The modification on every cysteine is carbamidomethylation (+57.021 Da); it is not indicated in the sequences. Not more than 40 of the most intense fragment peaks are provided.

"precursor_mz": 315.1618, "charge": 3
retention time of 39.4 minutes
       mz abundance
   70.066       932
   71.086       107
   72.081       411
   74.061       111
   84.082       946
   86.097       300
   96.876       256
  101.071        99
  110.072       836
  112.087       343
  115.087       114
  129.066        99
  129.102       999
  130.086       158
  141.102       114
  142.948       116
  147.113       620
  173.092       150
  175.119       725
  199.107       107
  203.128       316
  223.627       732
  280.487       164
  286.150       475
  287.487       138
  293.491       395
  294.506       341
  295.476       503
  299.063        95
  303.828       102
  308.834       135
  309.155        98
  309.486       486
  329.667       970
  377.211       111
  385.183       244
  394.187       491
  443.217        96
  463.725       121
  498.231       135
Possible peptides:
* REPDRDR (high)
Modified residues: none; Calculated mass: 942.4631 Da; Error: +0.5 ppm; Bond coverage: 4 of 6; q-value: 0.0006
Fragment matches:
- immonium P, 70.066
- immonium R-NH3, 112.087
- y1, 175.119
- y3^2, 223.627
- b2, 286.150
- p-H2O^3, 309.155
- p-NH3^3, 309.486
- y5^2, 329.667
- b6^2, 385.183
- y6^2, 394.187
- b4, 498.231

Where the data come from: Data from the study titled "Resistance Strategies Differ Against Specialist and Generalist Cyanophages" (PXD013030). Sample conditions: organism: Synechococcus; treatment: cyanophage infection. The sample was digested using trypsin. Instrument: Q Exactive; fragmentation: HCD.